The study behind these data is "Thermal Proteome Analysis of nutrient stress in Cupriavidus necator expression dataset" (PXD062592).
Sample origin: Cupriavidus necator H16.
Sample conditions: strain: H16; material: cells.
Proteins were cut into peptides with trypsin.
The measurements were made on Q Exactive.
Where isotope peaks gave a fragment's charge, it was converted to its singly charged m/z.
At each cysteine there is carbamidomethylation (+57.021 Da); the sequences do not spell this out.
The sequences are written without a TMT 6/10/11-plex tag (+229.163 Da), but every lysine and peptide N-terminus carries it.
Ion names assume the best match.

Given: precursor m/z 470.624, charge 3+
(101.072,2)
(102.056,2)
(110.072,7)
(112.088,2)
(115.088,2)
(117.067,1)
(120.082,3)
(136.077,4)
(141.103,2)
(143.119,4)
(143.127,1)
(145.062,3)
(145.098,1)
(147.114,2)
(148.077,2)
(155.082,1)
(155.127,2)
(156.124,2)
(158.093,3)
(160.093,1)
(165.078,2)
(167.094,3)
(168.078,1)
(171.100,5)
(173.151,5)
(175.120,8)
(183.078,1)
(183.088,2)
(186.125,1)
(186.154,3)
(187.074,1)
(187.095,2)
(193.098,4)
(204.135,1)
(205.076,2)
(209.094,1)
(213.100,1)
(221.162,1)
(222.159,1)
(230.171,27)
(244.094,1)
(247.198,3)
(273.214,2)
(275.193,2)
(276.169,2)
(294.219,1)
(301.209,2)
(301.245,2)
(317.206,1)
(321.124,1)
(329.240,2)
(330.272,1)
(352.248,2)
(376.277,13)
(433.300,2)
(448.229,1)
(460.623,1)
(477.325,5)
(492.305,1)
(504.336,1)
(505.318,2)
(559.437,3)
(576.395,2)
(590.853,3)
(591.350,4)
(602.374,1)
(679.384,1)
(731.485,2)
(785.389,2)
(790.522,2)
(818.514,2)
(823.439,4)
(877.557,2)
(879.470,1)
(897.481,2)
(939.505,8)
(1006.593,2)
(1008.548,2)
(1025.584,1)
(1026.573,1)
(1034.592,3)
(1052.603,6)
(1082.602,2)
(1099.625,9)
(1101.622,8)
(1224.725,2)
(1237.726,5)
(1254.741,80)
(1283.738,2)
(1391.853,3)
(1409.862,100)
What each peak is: 1409.862 (precursor), 230.171 (whole tag), 376.277 (y1), 823.439 (y6), 559.437 (a1), 1034.592 (b6), 790.522 (a4), 1006.593 (a6), 505.318 (y2), 102.056 (E immonium), 731.485 (b3), 818.514 (b4), 679.384 (y4), 294.219 (b1^2)
Potential peptides: {"KGSSSEK": 0.90}
PTMs: only the fixed ones | Calculated mass: 1408.8494 Da | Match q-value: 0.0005 | Source protein: ATP-dependent Clp protease ATP-binding subunit ClpX (clpX, Q0KBK3) | Location: 5-11 | Species: Cupriavidus necator | Order not shown by the fragments: G2-S3